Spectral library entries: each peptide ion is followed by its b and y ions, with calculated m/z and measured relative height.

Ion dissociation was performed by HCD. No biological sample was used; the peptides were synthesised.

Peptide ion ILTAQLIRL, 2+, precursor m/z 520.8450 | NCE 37
132.102 (rel. 1) <y1>
227.175 (rel. 22) <b2>
288.203 (rel. 10) <y2>
321.719 (rel. 1) <y5 2+>
328.223 (rel. 4) <b3>
399.260 (rel. 1) <b4>
401.287 (rel. 13) <y3>
455.298 (rel. 3) <b8 2+>
514.371 (rel. 16) <y4>
527.319 (rel. 3) <b5>
640.403 (rel. 1) <b6>
642.430 (rel. 25) <y5>
713.467 (rel. 30) <y6>
814.515 (rel. 100) <y7>
909.588 (rel. 4) <b8>
927.599 (rel. 18) <y8>

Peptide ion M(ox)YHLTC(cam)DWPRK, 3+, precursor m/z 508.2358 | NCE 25
147.113 (rel. 7) <y1>
200.637 (rel. 9) <y3 2+>
293.677 (rel. 78) <y4 2+>
303.214 (rel. 2) <y2>
311.106 (rel. 13) <b2>
331.652 (rel. 3) <b5 2+>
351.190 (rel. 4) <y5 2+>
400.267 (rel. 85) <y3>
411.667 (rel. 2) <b6 2+>
431.205 (rel. 9) <y6 2+>
448.165 (rel. 10) <b3>
469.181 (rel. 14) <b7 2+>
481.729 (rel. 17) <y7 2+>
538.271 (rel. 34) <y8 2+>
561.249 (rel. 8) <b4>
562.220 (rel. 5) <b8 2+>
586.346 (rel. 26) <y4>
606.801 (rel. 100) <y9 2+>
662.297 (rel. 9) <b5>
688.332 (rel. 19) <y10 2+>
688.797 (rel. 2) <b10 2+>
701.373 (rel. 17) <y5>
822.327 (rel. 3) <b6>
861.404 (rel. 8) <y6>
937.354 (rel. 50) <b7>
962.451 (rel. 6) <y7>
1075.535 (rel. 2) <y8>
1123.434 (rel. 1) <b8>

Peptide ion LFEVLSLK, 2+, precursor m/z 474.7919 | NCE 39
147.113 (rel. 63) <y1>
260.197 (rel. 50) <y2>
261.160 (rel. 34) <b2>
347.229 (rel. 100) <y3>
390.202 (rel. 11) <b3>
460.313 (rel. 61) <y4>
489.271 (rel. 6) <b4>
559.381 (rel. 42) <y5>
688.424 (rel. 73) <y6>
835.492 (rel. 36) <y7>